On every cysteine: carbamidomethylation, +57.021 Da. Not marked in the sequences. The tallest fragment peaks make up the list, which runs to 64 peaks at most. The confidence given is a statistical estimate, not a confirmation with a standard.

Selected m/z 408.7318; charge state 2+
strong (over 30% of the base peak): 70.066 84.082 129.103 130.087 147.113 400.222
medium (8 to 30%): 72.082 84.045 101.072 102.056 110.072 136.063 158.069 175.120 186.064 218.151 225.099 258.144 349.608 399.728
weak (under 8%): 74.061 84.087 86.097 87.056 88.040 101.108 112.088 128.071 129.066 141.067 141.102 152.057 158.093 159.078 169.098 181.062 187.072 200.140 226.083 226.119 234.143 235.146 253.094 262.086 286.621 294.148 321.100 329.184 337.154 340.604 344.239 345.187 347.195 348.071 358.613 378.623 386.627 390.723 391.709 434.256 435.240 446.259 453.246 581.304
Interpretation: QNKVEAK, firm, 98%
Monoisotopic mass: 815.4501 Da
Cleavages seen: 4 of 6
Protein's organism: Homo sapiens
Neutral mass: 815.449 Da
Residues whose order the peaks leave open: Q1-K3
Fragment ions:
72.082 → immonium V
84.045 → immonium E-H2O
84.082 → immonium K-NH3
87.056 → immonium N
101.072 → a1
101.108 → immonium K
102.056 → immonium E
129.103 → y1-H2O
130.087 → y1-NH3
147.113 → y1
200.140 → y2-H2O
218.151 → y2
225.099 → b2-H2O
226.083 → b2-NH3
329.184 → y3-H2O
347.195 → y3
399.728 → p-H2O 2+
400.222 → p-NH3 2+
446.259 → y4
453.246 → b4-NH3
581.304 → b5-H2O

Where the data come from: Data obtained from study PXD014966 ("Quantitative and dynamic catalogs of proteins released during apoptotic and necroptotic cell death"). The analysed material came from Homo sapiens. Recorded for this sample: time: 1 h; method: label-free. Proteolytic enzyme: trypsin. MS/MS fragmentation: HCD.